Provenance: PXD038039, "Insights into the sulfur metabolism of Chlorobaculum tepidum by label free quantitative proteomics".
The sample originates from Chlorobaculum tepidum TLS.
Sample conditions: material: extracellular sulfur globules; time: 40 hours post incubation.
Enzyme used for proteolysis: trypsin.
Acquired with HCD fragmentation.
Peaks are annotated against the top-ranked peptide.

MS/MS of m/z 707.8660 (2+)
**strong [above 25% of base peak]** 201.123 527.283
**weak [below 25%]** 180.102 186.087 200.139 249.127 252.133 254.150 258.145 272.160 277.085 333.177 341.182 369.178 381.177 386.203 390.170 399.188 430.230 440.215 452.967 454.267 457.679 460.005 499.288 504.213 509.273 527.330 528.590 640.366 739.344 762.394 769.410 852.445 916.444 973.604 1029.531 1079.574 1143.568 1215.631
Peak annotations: 333.177 [y3]; 430.230 [y4]; 527.283 [y5]; 640.366 [y6]; 769.410 [y7]; 916.444 [y8]; 1029.531 [y9]; 1143.568 [y10]; 201.123 [b2]; 272.160 [b3]; 386.203 [b4]; 499.288 [b5]; 258.145 [y2-H2O]; 509.273 [y5-H2O]; 852.445 [y8-CH4SO]; 1079.574 [y10-CH4SO]; 254.150 [b3-H2O]; 369.178 [b4-NH3]; 186.087 [internal AN]; 252.133 [internal PPG]; 277.085 [internal M(ox)E]; 381.177 [internal PPGE]; 390.170 [internal IM(ox)E]; 504.213 [internal NIM(ox)E]
Putative peptide: SLANIM(ox)ELPPGEK [0.99]
PTMs: oxidation on M6 | Elemental formula: C61H103N15O21S | Mass error: +0.1 ppm | Explained intensity: 82% | Bonds covered: 9 of 12 | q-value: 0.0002 | Source protein: DNA gyrase subunit A (gyrA, Q8KG27) | Residues: 582-594 | Protein's organism: Chlorobaculum tepidum | Observed mass: 1413.717 Da | Order not fixed by the main ion series: S1-L2, G11-K13